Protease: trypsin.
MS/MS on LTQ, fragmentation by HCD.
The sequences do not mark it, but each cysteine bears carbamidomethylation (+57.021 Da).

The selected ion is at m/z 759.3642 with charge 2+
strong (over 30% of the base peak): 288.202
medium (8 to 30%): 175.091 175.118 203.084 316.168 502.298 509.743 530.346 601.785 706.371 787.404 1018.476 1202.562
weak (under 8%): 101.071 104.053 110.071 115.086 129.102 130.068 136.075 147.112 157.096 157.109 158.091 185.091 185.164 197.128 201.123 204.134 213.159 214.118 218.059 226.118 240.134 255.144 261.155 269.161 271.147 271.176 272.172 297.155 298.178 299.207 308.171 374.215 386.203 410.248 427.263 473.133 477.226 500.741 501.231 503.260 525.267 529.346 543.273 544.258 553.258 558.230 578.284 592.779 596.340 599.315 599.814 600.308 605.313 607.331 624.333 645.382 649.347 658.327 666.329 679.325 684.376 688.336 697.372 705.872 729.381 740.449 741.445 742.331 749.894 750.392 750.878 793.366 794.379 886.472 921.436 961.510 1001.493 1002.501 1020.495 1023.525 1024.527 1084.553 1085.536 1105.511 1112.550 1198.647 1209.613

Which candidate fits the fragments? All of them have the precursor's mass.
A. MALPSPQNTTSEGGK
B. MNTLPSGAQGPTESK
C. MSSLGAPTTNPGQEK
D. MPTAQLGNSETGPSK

A. Matched b and y fragment ions: 15 for A, 1 for B, 1 for C and 1 for D.

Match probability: 99%
Assigned peaks: 147.112 = y1; 204.134 = y2; 261.155 = y3; 477.226 = y5; 679.325 = y7; 793.366 = y8; 1018.476 = y10; 509.743 = y10²⁺; 1105.511 = y11; 553.258 = y11²⁺; 1202.562 = y12; 601.785 = y12²⁺; 658.327 = y13²⁺; 203.084 = b2; 316.168 = b3; 129.102 = y1-H2O; 500.741 = y10-H2O²⁺; 501.231 = y10-NH3²⁺; 544.258 = y11-H2O²⁺; 592.779 = y12-H2O²⁺; 175.091 = a2; 298.178 = int(LPS); 101.071 = Q immonium; 104.053 = M immonium